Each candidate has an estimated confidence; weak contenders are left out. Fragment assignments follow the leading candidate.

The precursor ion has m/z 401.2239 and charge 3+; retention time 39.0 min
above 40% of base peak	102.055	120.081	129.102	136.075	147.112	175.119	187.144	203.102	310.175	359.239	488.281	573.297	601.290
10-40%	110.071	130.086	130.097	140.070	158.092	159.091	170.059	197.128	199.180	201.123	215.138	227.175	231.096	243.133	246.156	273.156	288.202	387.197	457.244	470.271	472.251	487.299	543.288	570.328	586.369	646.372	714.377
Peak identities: y1 (175.12), y2 (246.16), y3 (359.24), y4 (488.28), b4 (472.25), b5 (601.29), b6 (714.38), y1-NH3 (158.09), y4-H2O (470.27), a5 (573.30), imm. E (102.06)
Leading candidate: LRDSELELAR
Est. probability: 0.99
Also possible: none found
Mods: none
Calculated mass: 1200.6463 Da
Mass error: +3.0 ppm
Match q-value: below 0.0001
Source protein: Protein peanut (pnut, P40797)
Neutral mass: 1200.650 Da
Residues whose order the peaks leave open: L1-S4

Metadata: Species of origin: Drosophila melanogaster. Proteolysis was carried out with trypsin. Precursors were fragmented using HCD; instrument: Q Exactive.